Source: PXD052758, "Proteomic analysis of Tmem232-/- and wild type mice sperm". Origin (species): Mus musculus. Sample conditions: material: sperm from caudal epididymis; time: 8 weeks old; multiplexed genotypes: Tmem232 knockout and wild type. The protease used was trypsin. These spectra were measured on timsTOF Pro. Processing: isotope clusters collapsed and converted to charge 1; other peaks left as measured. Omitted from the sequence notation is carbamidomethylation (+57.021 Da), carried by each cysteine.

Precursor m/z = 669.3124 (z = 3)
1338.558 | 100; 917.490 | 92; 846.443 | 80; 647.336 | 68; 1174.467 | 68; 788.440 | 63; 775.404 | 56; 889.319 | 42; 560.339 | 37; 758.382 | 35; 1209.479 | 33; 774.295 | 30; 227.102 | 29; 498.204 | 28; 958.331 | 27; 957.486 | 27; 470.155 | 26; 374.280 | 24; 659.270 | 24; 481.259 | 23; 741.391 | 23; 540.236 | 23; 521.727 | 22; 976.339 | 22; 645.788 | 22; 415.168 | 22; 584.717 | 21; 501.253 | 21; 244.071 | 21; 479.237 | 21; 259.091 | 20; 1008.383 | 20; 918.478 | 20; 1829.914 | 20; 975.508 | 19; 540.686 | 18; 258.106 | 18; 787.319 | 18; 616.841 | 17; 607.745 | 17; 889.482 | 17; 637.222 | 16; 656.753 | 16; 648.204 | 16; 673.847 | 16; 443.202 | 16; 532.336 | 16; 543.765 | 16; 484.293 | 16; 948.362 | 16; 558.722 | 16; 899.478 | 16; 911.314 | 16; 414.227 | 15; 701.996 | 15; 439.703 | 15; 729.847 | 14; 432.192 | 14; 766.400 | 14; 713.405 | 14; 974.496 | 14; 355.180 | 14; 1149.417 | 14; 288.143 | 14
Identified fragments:
374.28,y3 +VKK
560.34,y5 +GE
788.44,y7 +DL
917.49,y8 +E
659.27,b5
774.30,b6 +D
889.32,b7 +D
976.34,b8 +S
899.48,y8-H2O
958.33,b8-H2O
948.36,a8
Possible identities:
* W(diox)PEVDDDSIEDLGEVKK: 0.80
Neutral mass: 2004.915 Da